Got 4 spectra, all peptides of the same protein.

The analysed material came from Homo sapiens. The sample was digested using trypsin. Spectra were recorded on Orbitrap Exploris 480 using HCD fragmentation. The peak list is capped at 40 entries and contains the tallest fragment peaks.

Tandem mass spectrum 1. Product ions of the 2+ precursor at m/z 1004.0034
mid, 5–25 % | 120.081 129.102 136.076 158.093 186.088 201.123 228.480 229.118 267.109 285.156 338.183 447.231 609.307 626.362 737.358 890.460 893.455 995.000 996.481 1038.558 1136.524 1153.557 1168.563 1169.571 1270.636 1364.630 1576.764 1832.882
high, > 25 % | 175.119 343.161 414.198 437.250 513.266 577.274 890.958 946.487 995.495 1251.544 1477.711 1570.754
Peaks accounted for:
- 136.076: Imm-Y
- 158.093: y1-NH3
- 175.119: y1
- 186.088: int. NA
- 201.123: a2
- 229.118: b2
- 285.156: int. NAV
- 338.183: y2
- 343.161: b3
- 414.198: b4
- 437.250: y3
- 513.266: b5
- 577.274: y9++
- 737.358: y6
- 893.455: y7
- 946.487: y16++
- 995.000: precursor-H2O++
- 995.495: precursor-NH3++
- 1136.524: y9-NH3
- 1251.544: y10-NH3
- 1270.636: b11
- 1364.630: y11-NH3
- 1477.711: y12-NH3
- 1570.754: b14
- 1832.882: b16
Putative peptide: DINAVLIDMERQGDVYR
Posterior probability: 0.99
Runners-up: none found

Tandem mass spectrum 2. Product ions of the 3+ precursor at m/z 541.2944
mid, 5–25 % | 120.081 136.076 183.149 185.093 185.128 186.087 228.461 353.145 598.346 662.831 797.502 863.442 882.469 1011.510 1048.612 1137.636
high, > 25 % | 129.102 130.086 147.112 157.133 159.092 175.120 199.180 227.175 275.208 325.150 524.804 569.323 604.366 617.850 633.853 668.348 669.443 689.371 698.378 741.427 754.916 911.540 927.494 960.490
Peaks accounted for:
- 129.102: y1-H2O
- 130.086: y1-NH3
- 147.112: y1
- 159.092: Imm-W
- 186.087: b2
- 275.208: y2
- 569.323: y9++
- 604.366: y5
- 617.850: y10++
- 741.427: y6
- 863.442: b8-H2O
- 927.494: y7
- 1137.636: y9
Putative peptide: QGTTPPIWHLTDKK
Posterior probability: 0.99
Runners-up: none found

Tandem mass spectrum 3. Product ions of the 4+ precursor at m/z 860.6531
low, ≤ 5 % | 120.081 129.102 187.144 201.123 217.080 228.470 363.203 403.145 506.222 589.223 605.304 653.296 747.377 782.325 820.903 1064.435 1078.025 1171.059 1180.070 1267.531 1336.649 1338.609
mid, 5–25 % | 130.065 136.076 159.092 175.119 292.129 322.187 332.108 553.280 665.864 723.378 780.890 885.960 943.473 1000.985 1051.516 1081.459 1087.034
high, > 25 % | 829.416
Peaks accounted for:
- 120.081: Imm-F
- 136.076: Imm-Y
- 159.092: Imm-W
- 175.119: y1
- 201.123: int. SI
- 217.080: int. TD
- 292.129: b3
- 322.187: y2
- 332.108: int. TDD
- 403.145: int. ATDD
- 506.222: b5
- 553.280: y15+++
- 605.304: y5
- 653.296: b6
- 665.864: y12++
- 723.378: y13++
- 747.377: y7
- 780.890: y14++
- 820.903: y15-NH3++
- 829.416: y15++
- 885.960: y16++
- 943.473: y17++
- 1000.985: y18++
- 1051.516: y19++
- 1064.435: b10-NH3
- 1078.025: y20-H2O++
- 1081.459: b10
- 1087.034: y20++
- 1171.059: y21-H2O++
- 1180.070: y21++
- 1267.531: b11
Putative peptide: AGYVDFENGQWATDDIPDDLNSIRAAPGEFR
Posterior probability: 0.99
Runners-up: none found

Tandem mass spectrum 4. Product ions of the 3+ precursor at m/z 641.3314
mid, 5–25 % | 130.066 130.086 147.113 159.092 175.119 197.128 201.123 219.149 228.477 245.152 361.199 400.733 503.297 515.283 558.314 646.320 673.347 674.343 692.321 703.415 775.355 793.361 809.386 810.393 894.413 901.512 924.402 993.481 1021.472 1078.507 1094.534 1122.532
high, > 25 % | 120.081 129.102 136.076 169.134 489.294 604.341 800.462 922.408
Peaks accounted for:
- 120.081: Imm-F
- 169.134: int. PV-CO
- 175.119: y1
- 197.128: int. PV
- 201.123: int. VT
- 400.733: y8++
- 503.297: y5
- 604.341: y6
- 692.321: b6
- 703.415: y7
- 775.355: b7-H2O
- 793.361: b7
- 800.462: y8
- 809.386: b16-NH3++
- 894.413: a8
- 901.512: y9
- 922.408: b8
- 993.481: a9
- 1021.472: b9
- 1094.534: a10
- 1122.532: b10
Putative peptide: AERMGFTEVTPVTGASLR
Posterior probability: 0.99
Runners-up: none found

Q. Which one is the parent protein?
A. Double-stranded RNA-specific adenosine deaminase (ADAR, P55265).

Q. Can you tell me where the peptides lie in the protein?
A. DINAVLIDMERQGDVYR (329-345), QGTTPPIWHLTDKK (346-359), AGYVDFENGQWATDDIPDDLNSIRAAPGEFR (444-474), AERMGFTEVTPVTGASLR (799-816).

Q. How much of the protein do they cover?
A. Covered residues: 80/1226 (7%).